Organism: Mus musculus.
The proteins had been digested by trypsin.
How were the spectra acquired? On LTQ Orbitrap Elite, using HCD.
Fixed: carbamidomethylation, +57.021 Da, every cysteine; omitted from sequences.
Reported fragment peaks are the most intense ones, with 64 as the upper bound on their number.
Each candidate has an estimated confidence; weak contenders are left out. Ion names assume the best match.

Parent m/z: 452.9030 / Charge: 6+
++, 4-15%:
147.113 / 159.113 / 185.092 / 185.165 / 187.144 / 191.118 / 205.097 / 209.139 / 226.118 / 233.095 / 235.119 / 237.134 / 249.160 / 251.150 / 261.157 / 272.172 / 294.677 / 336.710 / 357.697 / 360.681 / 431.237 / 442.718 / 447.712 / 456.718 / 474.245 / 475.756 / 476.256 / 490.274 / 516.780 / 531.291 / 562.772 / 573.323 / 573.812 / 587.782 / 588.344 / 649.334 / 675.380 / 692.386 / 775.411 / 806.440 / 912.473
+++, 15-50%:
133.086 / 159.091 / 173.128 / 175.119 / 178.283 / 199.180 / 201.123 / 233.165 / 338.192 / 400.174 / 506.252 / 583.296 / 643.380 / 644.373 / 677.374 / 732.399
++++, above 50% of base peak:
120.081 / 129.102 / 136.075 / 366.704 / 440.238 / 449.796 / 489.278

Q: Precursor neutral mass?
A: (m/z − 1.00728) × 6 = 2711.374 Da.

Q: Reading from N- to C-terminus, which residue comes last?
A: It is arginine (R).

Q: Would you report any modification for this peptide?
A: Nope.

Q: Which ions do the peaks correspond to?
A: imm F 120.081, imm Y 136.075, y4 489.278, y7++ 366.704, y8++ 440.238, y1 175.119, y7 732.399, internal-SI-CO 173.128, internal-SI 201.123, b7++ 400.174, b9++ 506.252, y6++ 338.192, y5 588.344, b8++ 456.718, y5++ 294.677, internal-PS 185.092, y9++ M+1 476.256, y9++ 475.756, b10++ 587.782, y12++ 649.334, y21+++ 775.411, b8-H2O++ 447.712, y8-H2O++ 431.237, y6 675.380, a2 233.095, y7-H2O++ 357.697, internal-FG 205.097

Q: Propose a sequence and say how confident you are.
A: MEKGEHSIVYLKPSYAFGSVGKER (prob. 99%)

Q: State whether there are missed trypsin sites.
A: Yes: after K3 and K22 (2 in all).

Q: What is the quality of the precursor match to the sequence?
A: m/z (calc) = 452.9030; error = +0.1 ppm.

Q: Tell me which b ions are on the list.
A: b7, b8, b9 and b10.

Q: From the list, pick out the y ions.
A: y1, y4, y5, y6, y7, y8, y9, y12 and y21.